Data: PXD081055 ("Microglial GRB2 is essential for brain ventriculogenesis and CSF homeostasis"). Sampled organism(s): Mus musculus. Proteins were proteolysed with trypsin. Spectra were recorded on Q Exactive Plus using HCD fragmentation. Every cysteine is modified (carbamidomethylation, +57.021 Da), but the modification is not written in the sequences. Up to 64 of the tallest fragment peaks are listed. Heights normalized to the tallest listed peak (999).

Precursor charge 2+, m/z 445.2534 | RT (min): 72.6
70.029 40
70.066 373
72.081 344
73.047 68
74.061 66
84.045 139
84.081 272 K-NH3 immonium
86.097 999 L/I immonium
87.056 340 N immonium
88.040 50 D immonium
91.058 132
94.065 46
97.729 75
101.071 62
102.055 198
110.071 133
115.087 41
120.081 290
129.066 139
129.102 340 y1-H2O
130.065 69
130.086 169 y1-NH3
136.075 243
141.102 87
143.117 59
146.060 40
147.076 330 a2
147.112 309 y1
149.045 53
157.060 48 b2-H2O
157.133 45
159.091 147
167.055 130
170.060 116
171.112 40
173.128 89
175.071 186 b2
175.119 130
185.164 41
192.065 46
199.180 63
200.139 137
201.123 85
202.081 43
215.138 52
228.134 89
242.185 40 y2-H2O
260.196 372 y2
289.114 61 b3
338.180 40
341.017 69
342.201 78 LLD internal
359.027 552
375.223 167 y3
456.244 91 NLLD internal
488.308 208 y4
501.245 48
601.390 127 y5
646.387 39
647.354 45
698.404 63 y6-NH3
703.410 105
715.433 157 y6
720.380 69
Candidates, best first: {"SSNLLDLK": "99%"}
Theoretical neutral mass: 888.4916 Da
Mass error: +0.7 ppm
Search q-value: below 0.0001
From protein: Histone-arginine methyltransferase CARM1 (Carm1, Q9WVG6)
Residues: 464-471
Precursor neutral mass: 888.492 Da
Order taken from the database: none